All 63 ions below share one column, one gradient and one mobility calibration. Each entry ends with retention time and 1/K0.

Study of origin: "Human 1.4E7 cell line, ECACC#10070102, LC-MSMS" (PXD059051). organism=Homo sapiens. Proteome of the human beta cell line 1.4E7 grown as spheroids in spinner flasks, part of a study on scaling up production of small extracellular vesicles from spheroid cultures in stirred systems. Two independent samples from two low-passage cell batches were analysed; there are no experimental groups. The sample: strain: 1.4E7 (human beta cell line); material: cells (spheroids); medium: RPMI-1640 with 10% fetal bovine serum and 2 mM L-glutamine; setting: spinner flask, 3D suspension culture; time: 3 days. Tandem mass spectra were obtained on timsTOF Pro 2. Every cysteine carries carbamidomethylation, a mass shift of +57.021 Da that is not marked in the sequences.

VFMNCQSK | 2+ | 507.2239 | 9.4 min | 0.815
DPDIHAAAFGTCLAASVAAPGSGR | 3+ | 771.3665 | 32.4 min | 1.040
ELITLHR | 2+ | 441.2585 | 15.3 min | 0.780
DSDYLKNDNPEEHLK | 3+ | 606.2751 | 14.9 min | 0.847
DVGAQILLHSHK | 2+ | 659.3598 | 18.0 min | 1.006
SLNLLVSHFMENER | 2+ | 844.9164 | 34.8 min | 1.116
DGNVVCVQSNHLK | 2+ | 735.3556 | 11.8 min | 1.010
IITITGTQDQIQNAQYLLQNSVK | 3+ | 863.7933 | 38.4 min | 1.062
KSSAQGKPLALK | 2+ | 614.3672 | 6.0 min | 0.917
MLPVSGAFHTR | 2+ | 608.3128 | 16.5 min | 0.915
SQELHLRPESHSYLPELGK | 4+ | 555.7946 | 21.5 min | 0.860
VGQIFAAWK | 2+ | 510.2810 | 31.4 min | 0.807
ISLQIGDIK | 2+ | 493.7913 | 29.1 min | 0.808
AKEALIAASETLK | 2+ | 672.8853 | 18.2 min | 0.959
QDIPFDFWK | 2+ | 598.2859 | 38.7 min | 0.875
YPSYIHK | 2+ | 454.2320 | 10.1 min | 0.791
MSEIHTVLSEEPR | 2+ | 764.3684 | 19.2 min | 1.059
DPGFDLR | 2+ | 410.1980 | 20.3 min | 0.755
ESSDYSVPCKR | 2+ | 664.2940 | 8.0 min | 0.919
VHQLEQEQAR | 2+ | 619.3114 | 5.6 min | 0.907
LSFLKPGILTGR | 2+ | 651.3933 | 30.8 min | 0.971
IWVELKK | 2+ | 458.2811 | 18.0 min | 0.788
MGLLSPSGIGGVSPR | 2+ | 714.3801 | 31.0 min | 0.975
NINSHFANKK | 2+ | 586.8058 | 5.3 min | 0.896
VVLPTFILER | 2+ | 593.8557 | 38.7 min | 0.908
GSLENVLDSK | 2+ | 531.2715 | 21.7 min | 0.858
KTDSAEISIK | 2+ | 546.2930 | 12.3 min | 0.882
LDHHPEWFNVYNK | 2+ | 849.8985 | 22.7 min | 1.065
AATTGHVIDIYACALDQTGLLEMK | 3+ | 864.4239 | 39.2 min | 1.096
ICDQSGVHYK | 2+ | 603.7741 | 7.2 min | 0.916
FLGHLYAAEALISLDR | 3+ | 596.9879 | 37.5 min | 0.796
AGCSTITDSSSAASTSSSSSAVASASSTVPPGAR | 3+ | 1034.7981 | 18.5 min | 1.226
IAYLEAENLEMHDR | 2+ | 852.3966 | 24.9 min | 1.118
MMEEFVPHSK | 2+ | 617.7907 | 17.7 min | 0.928
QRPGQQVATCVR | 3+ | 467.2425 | 7.2 min | 0.774
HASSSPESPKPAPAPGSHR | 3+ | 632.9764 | 5.0 min | 0.828
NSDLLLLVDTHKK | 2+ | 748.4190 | 25.8 min | 1.089
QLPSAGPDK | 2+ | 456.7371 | 8.2 min | 0.778
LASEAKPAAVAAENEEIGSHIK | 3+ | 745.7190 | 17.1 min | 1.039
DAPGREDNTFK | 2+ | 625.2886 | 7.4 min | 0.922
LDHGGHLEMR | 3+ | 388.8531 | 7.3 min | 0.759
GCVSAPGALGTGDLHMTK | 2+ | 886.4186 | 20.9 min | 1.198
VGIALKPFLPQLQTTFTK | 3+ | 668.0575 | 38.1 min | 0.828
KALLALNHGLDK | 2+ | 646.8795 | 15.1 min | 0.965
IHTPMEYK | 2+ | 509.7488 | 11.0 min | 0.854
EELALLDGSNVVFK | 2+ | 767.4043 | 36.6 min | 1.030
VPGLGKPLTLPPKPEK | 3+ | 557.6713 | 19.7 min | 0.860
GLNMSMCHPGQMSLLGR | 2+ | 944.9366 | 28.9 min | 1.177
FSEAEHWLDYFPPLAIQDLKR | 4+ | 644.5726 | 41.3 min | 0.877
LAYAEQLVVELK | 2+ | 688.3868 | 34.9 min | 0.973
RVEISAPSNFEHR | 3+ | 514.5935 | 14.5 min | 0.817
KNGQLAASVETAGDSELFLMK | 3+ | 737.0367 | 32.0 min | 1.022
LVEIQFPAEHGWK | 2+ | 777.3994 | 30.9 min | 1.046
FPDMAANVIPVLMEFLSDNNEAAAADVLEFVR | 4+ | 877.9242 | 42.4 min | 1.098
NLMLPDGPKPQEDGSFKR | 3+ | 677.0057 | 20.1 min | 0.873
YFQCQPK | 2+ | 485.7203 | 9.0 min | 0.830
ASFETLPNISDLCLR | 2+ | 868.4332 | 38.1 min | 1.093
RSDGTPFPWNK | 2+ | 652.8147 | 21.5 min | 0.910
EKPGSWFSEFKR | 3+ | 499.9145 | 23.3 min | 0.780
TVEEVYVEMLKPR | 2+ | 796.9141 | 31.8 min | 1.105
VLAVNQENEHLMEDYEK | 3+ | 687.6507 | 22.4 min | 0.921
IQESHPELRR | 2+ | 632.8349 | 6.5 min | 0.935
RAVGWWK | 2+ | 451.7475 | 16.8 min | 0.777